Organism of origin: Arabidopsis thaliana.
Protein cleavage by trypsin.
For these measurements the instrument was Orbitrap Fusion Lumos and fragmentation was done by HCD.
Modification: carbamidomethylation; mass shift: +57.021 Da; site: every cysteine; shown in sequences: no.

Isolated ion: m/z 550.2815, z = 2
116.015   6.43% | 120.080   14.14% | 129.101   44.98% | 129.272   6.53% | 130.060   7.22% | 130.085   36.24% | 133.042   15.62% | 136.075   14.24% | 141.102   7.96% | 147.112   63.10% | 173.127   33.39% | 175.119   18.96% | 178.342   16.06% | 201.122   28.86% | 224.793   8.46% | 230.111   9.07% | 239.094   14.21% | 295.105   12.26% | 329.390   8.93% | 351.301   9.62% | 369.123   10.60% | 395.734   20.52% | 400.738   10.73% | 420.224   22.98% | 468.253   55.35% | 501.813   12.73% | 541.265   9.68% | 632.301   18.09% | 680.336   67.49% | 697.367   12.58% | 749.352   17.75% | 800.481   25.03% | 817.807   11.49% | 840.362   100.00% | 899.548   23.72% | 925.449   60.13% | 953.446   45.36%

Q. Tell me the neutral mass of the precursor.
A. Applying (m/z − 1.00728) × 2 yields 1098.548 Da.

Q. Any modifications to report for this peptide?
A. Yes. What should be reported: cyclisation to pyroglutamate on the N-terminus.

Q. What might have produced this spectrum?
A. [Gln->pyro-Glu]-QSLRPDCIK
Match confidence: fairly high, 95%
Alternatives: none close

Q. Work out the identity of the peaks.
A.
m/z 840.36: b_7
m/z 680.34: b_6
m/z 147.11: y_1
m/z 925.45: a_8
m/z 468.25: b_4
m/z 953.45: b_8
m/z 129.10: y_1-H2O
m/z 130.09: y_1-NH3
m/z 173.13: internal SL-CO
m/z 201.12: internal SL
m/z 420.22: y_3
m/z 632.30: y_5
m/z 133.04: imm. C(cam)

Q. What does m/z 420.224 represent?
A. m/z 420.224 is y_3: the last 3 residues (CIK), charge 1+.

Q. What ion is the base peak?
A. At m/z 840.362 the ion is b_7, which denotes the first 7 residues (QSLRPDC), charge 1+.

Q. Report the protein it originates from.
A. Eukaryotic initiation factor 4A-2 (TIF4A-2, P41377), residues 175 to 183 (other genes whose proteins hold it: 2).